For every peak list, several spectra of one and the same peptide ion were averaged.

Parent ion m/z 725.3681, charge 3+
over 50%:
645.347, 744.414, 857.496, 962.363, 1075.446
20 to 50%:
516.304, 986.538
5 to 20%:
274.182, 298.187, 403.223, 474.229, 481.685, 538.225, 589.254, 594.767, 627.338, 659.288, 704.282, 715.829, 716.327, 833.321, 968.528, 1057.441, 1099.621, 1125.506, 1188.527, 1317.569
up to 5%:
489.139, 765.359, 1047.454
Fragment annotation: y2 at 274.182 | y3 at 403.223 | b4 at 474.229 | b8²⁺ at 481.685 | DDEE internal at 489.139 | y4 at 516.304 | b9²⁺ at 538.225 | b5 at 589.254 | b10²⁺ at 594.767 | y5-H2O at 627.338 | y5 at 645.347 | b11²⁺ at 659.288 | b6 at 704.282 | b12²⁺ at 715.829 | b12²⁺ isotope at 716.327 | y6 at 744.414 | b13²⁺ at 765.359 | b7 at 833.321 | y7 at 857.496 | b8 at 962.363 | y8-H2O at 968.528 | y8 at 986.538 | a9 at 1047.454 | b9-H2O at 1057.441 | b9 at 1075.446 | y9 at 1099.621 | b10 at 1188.527 | b11 at 1317.569
Assignment: KDMVDDEELLELVELEVR (prob. 0.99)
Mods: none
Chemical formula: C93H156N22O35S
Monoisotopic mass: 2173.0824 Da
Intensity explained: 97%

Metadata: The analysed material came from Zea mays. The spectra were recorded with CID fragmentation.